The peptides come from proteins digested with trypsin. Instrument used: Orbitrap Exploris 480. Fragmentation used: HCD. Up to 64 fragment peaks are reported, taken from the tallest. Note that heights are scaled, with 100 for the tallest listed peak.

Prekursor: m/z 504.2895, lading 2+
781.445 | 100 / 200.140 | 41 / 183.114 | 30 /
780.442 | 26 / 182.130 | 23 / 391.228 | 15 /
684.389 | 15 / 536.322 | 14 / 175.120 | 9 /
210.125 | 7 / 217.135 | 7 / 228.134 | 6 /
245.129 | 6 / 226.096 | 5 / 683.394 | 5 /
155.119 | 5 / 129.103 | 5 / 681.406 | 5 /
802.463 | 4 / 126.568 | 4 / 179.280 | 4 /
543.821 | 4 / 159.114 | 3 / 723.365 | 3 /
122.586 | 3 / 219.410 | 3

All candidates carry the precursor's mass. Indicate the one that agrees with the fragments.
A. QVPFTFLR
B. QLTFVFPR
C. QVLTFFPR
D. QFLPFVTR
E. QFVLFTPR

It is A, QVPFTFLR.

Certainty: very high, 98%
Fragment assignments: 175.120 y1, 200.140 a2, 210.125 b2-H2O, 228.134 b2, 536.322 y4, 683.394 y5, 780.442 y6